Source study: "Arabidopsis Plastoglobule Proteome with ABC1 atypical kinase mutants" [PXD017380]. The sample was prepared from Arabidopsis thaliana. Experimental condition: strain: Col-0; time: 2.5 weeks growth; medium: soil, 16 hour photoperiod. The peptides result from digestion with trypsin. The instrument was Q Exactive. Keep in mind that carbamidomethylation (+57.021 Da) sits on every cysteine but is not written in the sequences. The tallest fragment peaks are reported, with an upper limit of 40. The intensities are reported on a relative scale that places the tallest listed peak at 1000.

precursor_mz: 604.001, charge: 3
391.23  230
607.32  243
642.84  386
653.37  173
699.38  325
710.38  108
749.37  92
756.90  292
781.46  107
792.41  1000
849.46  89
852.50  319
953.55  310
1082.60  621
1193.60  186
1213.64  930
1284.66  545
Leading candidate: LLADLAMETAKYVFPK
Chance of being right: 99%
Modifications: none | Bonds covered: 11 of 15 | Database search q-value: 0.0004 | Measured neutral mass: 1808.981 Da | Residues whose order the peaks leave open: Y12-V13, F14-K16
Identified fragments:
391.23  230 (y3)
607.32  243 (y10++)
642.84  386 (y11++)
653.37  173 (y5)
699.38  325 (y12++)
710.38  108 (b13++)
749.37  92 (?)
756.90  292 (y13++)
781.46  107 (y6)
792.41  1000 (y14++)
849.46  89 (?)
852.50  319 (y7)
953.55  310 (y8)
1082.60  621 (y9)
1193.60  186 (?)
1213.64  930 (y10)
1284.66  545 (y11)